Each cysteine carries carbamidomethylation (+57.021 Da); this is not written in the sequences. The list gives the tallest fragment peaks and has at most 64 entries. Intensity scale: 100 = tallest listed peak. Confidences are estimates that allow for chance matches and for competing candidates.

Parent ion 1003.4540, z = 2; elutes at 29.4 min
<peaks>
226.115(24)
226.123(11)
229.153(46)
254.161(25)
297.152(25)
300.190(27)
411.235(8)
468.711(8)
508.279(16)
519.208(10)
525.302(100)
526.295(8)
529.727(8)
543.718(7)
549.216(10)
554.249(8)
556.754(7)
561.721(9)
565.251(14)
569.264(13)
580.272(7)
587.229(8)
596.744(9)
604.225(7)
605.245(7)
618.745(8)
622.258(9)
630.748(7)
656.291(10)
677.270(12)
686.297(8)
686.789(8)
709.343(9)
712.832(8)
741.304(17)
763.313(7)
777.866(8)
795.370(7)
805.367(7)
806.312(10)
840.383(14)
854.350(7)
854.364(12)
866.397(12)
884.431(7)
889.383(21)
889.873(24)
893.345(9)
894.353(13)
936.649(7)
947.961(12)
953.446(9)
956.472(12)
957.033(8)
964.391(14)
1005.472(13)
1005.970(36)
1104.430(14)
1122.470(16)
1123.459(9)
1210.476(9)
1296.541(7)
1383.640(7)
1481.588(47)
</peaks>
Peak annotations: y2 (229.153); b2 (254.161); int(PQA) (297.152); y3 (300.190); y5-NH3 (508.279); y5 (525.302); b4 (549.216); b10(2+) (561.721); b5-H3PO4 (580.272); b11-NH3(2+) (596.744); b11(2+) (605.245); b13(2+) (677.270); b14(2+) (741.304); b7-H3PO4 (795.370); b6 (806.312); b17-H3PO4(2+) (840.383); b8-H3PO4 (866.397); y9 (884.431); b17(2+) (889.383); b7 (893.345); b9-H3PO4 (953.446); b8 (964.391); b10-H2O (1104.430); b10 (1122.470); b12 (1296.541); b14-H3PO4 (1383.640); b14 (1481.588)
Possible identities:
1. RPS(ph)QEQSASASSGQPQAPL (prob. 98%)
PTMs: phosphorylation on S3 | Molecular formula: C78H129N26O34P | Error: +1.6 ppm | Share of listed intensity explained: 56%

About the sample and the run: Species sampled: Homo sapiens. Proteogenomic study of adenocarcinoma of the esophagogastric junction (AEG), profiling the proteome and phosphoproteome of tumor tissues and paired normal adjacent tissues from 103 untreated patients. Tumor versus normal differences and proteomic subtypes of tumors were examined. Peptides were generated by digestion with trypsin. MS/MS acquired on autoflex.